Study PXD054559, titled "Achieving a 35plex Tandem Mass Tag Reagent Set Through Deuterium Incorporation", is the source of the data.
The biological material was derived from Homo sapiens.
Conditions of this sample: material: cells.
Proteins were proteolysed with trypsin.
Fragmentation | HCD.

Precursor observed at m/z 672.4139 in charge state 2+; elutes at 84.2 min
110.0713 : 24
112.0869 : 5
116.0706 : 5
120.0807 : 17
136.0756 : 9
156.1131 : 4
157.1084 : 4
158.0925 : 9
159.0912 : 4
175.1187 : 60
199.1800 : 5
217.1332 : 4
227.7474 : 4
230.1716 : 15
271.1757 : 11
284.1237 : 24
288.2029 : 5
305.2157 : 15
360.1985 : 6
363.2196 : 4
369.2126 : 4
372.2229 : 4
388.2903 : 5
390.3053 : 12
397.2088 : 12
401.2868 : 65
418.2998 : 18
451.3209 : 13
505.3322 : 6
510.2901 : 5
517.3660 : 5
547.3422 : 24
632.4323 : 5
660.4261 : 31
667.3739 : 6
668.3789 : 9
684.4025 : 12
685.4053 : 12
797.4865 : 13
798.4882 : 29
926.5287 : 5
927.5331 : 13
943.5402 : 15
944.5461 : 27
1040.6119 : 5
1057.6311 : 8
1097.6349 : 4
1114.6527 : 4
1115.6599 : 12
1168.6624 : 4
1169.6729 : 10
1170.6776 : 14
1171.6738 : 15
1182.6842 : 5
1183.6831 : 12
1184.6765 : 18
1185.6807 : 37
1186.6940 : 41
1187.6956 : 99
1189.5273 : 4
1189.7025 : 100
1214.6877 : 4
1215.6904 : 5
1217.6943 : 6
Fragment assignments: 112.09 (immonium R-NH3), 157.11 (y1-H2O), 158.09 (y1-NH3), 175.12 (y1), 271.18 (y2-NH3), 284.12 (internal PAD), 288.20 (y2), 305.22 (intact tag), 390.31 (a1), 397.21 (internal LPAD), 401.29 (y3), 418.30 (b1), 510.29 (internal PADLL), 547.34 (b2), 632.43 (a3), 660.43 (b3), 667.37 (y6-NH3), 684.40 (y6), 797.49 (y7), 926.53 (y8), 943.54 (b6)
Top hit: [TMTpro]-LELPADLLR [99%]
Molecular formula: C55[13C]7H107N13[15N]2O17
Precursor mass error: -0.9 ppm
Matched intensity: 36%
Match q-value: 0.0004
Protein: Sterile alpha motif domain-containing protein 11 (SAMD11, Q96NU1)
Location: 356-364
Order taken from the database: P4-D6